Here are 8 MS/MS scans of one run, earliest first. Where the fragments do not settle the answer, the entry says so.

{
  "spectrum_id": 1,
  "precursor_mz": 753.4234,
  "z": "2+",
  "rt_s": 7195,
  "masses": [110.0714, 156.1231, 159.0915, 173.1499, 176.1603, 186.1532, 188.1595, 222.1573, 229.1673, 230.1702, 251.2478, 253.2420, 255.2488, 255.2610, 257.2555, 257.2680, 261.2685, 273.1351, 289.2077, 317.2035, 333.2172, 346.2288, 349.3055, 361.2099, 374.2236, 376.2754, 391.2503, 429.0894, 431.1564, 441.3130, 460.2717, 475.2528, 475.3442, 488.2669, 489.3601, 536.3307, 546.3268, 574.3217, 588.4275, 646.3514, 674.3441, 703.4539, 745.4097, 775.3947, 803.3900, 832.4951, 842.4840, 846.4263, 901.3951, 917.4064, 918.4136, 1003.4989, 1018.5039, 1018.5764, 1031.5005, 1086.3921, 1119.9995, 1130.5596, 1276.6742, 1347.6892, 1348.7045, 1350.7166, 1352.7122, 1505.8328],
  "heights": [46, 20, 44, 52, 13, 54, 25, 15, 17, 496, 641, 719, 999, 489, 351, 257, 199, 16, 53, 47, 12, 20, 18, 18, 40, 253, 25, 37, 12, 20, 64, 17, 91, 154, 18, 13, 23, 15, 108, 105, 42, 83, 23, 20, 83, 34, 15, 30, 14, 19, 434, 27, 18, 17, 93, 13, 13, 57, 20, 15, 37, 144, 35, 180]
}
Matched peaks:
230.1702: cleaved tag
918.4136: b6
376.2754: y1
1505.8328: parent
488.2669: b3
588.4275: y3
646.3514: a4
1031.5005: b7
475.3442: y2
703.4539: y4
803.3900: b5
460.2717: a3
1130.5596: b8
289.2077: a1
317.2035: b1
159.0915: immonium W
674.3441: b4
374.2236: b2
832.4951: y5
1003.4989: a7
775.3947: a5
346.2288: a2
1018.5764: y6
901.3951: b6-NH3
431.1564: internal WED
Ranked matches: {"(tmt)-SGNWEDLVK(tmt)": 0.99}

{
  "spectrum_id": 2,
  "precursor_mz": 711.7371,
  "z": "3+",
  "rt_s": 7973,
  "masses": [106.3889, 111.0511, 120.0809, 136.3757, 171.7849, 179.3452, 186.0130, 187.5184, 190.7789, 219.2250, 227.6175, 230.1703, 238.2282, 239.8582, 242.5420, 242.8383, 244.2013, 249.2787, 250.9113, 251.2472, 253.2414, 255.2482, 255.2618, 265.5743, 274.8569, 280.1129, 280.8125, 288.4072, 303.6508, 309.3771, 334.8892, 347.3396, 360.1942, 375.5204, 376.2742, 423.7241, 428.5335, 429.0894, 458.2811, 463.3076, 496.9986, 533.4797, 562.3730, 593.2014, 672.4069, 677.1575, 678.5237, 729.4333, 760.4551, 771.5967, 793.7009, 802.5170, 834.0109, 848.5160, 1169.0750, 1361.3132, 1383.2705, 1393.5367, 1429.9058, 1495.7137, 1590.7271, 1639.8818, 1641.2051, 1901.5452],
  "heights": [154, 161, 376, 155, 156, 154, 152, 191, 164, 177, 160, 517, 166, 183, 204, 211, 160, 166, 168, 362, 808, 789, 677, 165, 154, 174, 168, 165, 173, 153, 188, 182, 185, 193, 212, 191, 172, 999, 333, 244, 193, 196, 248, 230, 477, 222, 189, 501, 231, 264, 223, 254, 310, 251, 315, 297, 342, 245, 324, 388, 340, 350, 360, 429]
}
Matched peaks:
230.1703: cleaved tag
729.4333: b5
672.4069: b4
120.0809: immonium F
458.2811: b2
562.3730: y3
463.3076: y2
376.2742: y1
Ranked matches: {"(tmt)-VELTGFQPQDVQVSK(tmt)": 0.90}

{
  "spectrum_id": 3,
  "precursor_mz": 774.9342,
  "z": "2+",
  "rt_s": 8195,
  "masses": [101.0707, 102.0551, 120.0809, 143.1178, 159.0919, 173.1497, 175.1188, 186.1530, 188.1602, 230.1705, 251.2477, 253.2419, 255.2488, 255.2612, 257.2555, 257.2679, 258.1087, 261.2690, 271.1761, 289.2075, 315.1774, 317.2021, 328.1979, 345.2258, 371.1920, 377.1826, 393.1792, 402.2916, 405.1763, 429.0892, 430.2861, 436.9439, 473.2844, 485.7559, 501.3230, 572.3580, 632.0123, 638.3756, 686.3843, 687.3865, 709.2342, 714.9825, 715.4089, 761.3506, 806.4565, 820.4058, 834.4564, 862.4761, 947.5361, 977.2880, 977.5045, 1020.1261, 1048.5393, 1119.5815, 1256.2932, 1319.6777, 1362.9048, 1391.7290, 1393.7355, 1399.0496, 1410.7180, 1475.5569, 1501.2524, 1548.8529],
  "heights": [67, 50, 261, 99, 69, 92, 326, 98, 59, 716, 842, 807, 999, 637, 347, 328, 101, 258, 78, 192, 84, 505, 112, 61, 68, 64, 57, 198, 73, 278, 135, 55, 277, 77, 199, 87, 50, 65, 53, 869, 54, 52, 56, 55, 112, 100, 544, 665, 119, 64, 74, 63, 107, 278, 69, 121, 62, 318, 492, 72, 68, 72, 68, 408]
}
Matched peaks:
687.3865: b5
230.1705: cleaved tag
862.4761: y7
834.4564: b6
317.2021: b1
1548.8529: parent
175.1188: y1
1119.5815: y10
473.2844: y4
120.0809: immonium F
501.3230: b3
402.2916: a2
289.2075: a1
430.2861: b2
947.5361: b7
806.4565: a6
328.1979: y3-NH3
1048.5393: y9
258.1087: internal AAD
572.3580: b4
271.1761: y2-NH3
977.5045: y8
405.1763: internal AADF
371.1920: internal IEQ
101.0707: immonium Q
345.2258: y3
715.4089: y6
102.0551: immonium E
Ranked matches: {"(tmt)-SIAADFIEQGIR": 0.99}

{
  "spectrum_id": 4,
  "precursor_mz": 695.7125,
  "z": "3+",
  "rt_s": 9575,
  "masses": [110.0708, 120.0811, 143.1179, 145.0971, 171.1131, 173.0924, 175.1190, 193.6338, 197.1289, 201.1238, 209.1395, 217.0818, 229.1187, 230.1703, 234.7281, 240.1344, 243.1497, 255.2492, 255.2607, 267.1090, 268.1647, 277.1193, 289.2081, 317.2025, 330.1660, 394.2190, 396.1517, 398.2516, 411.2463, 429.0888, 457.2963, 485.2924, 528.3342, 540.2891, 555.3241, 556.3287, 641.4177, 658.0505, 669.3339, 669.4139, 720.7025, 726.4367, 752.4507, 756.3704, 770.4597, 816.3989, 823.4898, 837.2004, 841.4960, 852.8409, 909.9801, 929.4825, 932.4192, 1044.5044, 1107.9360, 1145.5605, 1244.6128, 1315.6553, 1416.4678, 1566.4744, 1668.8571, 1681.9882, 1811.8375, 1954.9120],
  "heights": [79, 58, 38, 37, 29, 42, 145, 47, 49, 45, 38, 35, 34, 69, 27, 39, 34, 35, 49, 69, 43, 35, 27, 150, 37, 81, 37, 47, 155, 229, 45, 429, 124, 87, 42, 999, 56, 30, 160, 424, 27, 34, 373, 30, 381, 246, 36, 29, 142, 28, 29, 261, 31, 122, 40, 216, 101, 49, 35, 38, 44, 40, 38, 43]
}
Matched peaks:
556.3287: b4
485.2924: b3
669.4139: b5
770.4597: b6
752.4507: b6-H2O
929.4825: y7
816.3989: y6
1145.5605: y9
669.3339: y5
411.2463: y3
317.2025: b1
175.1190: y1
841.4960: b7
528.3342: a4
1044.5044: y8
540.2891: y4
394.2190: y3-NH3
110.0708: immonium H
267.1090: internal EH
230.1703: cleaved tag
120.0811: immonium F
641.4177: a5
1315.6553: y11
201.1238: internal VT
457.2963: a3
173.0924: internal TA
240.1344: internal PAA
143.1179: internal AV-CO
145.0971: internal TA-CO
396.1517: internal EEH
330.1660: internal TDL
823.4898: b7-H2O
217.0818: internal TD
277.1193: internal FE
229.1187: internal DL
171.1131: internal AV
289.2081: a1
Ranked matches: {"(tmt)-SPAALTAVTDLFEEHVR": 0.99}

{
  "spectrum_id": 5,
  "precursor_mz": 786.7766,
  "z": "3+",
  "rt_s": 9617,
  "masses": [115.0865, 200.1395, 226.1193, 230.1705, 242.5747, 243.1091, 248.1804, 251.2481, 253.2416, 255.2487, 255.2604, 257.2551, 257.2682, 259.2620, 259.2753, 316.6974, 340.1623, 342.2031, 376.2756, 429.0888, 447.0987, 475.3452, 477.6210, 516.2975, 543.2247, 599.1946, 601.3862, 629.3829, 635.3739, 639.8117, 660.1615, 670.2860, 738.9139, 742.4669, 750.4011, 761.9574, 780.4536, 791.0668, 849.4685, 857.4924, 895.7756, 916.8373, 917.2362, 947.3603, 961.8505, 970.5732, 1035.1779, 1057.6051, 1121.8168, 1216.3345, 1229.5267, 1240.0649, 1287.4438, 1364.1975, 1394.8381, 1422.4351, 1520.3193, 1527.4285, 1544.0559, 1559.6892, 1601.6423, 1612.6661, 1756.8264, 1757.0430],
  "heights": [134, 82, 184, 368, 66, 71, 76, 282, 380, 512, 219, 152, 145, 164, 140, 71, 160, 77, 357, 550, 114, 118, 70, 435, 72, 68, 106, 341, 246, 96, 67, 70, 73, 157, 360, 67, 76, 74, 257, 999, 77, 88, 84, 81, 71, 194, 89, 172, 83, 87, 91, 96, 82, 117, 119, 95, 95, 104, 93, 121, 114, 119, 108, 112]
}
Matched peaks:
857.4924: b6
516.2975: b3
230.1705: cleaved tag
750.4011: y4
376.2756: y1
629.3829: b4
849.4685: y5
635.3739: y3
970.5732: b7
1057.6051: b8
340.1623: internal PQN
742.4669: b5
475.3452: y2
601.3862: a4
342.2031: internal LID
Ranked matches: {"(tmt)-TGQLIDLSPQNLVDC(cam)VK(tmt)": 0.99}

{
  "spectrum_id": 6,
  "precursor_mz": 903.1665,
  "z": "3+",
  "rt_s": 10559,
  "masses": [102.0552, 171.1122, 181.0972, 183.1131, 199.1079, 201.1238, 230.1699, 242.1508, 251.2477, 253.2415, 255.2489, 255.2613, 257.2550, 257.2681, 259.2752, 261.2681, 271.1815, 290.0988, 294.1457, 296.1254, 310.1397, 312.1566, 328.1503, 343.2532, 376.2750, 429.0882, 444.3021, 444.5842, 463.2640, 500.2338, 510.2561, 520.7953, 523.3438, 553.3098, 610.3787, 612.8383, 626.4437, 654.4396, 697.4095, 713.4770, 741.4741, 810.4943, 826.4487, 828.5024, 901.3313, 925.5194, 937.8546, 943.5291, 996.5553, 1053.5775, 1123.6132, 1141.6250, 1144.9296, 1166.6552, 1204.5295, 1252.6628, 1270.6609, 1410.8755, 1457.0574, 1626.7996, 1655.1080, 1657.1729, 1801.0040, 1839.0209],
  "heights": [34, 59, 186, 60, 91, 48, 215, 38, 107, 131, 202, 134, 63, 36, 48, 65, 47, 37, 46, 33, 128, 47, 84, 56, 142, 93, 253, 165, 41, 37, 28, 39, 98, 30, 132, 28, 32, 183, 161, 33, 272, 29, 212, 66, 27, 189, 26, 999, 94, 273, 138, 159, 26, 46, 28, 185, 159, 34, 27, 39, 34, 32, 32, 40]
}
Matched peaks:
943.5291: b7
1053.5775: y8
741.4741: b5
444.3021: b2
230.1699: cleaved tag
826.4487: y5
925.5194: y6
181.0972: internal TP-H2O
1252.6628: b10-H2O
654.4396: b4
697.4095: y4
1270.6609: b10
1141.6250: b9
376.2750: y1
1123.6132: b9-H2O
610.3787: y3
310.1397: internal PTE-H2O
523.3438: y2
996.5553: y7
199.1079: internal TP
328.1503: internal PTE
828.5024: b6
183.1131: internal LS-H2O
171.1122: internal IG
343.2532: b1
201.1238: internal LS
1166.6552: y9
463.2640: y6(2+)
242.1508: internal AIG
500.2338: internal PLSSD
290.0988: internal SSD
102.0552: immonium E
713.4770: a5
626.4437: a4
810.4943: b6-H2O
Ranked matches: {"(tmt)-LTPLSSDPTEVTAIGAVESSFK(tmt)": 0.99}

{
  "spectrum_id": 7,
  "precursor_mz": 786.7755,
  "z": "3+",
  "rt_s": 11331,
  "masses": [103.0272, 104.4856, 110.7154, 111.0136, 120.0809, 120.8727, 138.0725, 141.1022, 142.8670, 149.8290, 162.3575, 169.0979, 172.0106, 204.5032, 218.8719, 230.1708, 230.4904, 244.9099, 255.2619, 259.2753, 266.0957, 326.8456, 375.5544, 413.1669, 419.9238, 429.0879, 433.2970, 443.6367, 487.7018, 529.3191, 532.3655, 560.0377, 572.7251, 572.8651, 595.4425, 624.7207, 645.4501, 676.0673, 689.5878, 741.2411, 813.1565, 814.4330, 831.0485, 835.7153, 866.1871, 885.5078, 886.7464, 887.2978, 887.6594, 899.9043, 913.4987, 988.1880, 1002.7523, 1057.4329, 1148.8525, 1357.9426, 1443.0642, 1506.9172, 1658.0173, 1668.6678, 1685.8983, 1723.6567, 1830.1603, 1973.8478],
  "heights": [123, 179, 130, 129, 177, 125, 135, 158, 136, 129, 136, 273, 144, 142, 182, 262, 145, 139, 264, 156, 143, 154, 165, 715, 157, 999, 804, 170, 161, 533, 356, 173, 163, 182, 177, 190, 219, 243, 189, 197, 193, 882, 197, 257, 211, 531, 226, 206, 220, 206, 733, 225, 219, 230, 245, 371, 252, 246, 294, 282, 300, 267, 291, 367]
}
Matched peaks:
814.4330: b6
433.2970: y2
913.4987: b7
413.1669: internal PAED
529.3191: b3
885.5078: a7
532.3655: y3
230.1708: cleaved tag
645.4501: y4
120.0809: immonium F
Ranked matches: {"(tmt)-VAEPMGVPAEDIFQLVGK(tmt)": 0.90}

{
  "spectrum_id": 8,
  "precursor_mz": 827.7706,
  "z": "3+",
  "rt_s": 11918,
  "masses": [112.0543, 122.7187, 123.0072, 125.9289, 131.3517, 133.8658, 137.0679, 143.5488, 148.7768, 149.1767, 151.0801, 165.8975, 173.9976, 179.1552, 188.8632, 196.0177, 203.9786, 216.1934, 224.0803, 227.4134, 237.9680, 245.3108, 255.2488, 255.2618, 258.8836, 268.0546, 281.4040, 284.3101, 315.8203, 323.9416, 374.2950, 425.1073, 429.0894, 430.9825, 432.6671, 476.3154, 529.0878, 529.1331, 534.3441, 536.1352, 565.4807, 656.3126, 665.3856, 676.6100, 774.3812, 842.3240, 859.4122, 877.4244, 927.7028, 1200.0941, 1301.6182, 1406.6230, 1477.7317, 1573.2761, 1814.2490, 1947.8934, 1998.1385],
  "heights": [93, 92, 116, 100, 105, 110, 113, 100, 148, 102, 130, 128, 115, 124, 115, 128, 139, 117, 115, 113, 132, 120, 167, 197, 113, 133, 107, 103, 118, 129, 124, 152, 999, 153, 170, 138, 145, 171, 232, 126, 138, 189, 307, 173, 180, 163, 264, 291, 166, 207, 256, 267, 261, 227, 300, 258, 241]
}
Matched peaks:
665.3856: y4
877.4244: b6
1406.6230: b11
859.4122: b6-H2O
534.3441: y3
Ranked matches: {"(tmt)-ADC(cam)TLSIGDEDLLALMTGK(tmt)": 0.60}

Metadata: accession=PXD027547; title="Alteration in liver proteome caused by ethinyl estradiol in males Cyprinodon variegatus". Source species: Cyprinodon variegatus. Recorded for this sample: run type: fraction series; material: liver; sex: male; TMT mix: 5 ethinyl estradiol 100 ng/L pools and 5 solvent control (DMSO) pools; time: 7 days exposure. Enzyme used for proteolysis: trypsin. Instrument used: LTQ Orbitrap Elite.